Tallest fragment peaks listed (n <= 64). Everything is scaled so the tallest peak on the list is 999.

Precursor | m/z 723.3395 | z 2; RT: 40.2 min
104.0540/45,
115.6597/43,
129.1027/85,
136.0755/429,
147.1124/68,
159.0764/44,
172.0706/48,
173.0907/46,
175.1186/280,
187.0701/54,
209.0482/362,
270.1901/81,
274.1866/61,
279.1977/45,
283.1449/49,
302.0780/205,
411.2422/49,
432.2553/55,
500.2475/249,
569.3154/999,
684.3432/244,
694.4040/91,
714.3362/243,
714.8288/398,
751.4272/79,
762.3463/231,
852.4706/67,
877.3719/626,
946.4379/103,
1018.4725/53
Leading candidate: IRDDFDDHGSLR
Certainty: confident
Mods: none; Calculated mass: 1444.6695 Da; Precursor mass error: -3.5 ppm; Bonds covered: 6 of 11; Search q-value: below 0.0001; Precursor neutral mass: 1444.664 Da; Residues the ladder does not order: I1-R2, F5-D6, G9-L11
Assignments:
175.1186 → y1+
270.1901 → b2+
432.2553 → y4+
500.2475 → b4+
569.3154 → y5+
684.3432 → y6+
714.3362 → precursor-H2O++
714.8288 → precursor-NH3++
762.3463 → b6+
877.3719 → b7+
946.4379 → y8+

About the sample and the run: Sample from Arabidopsis thaliana. Experimental condition: strain: Columbia-0; genotype: wild type. The digestion used trypsin. MS/MS on Q Exactive HF, fragmentation by HCD.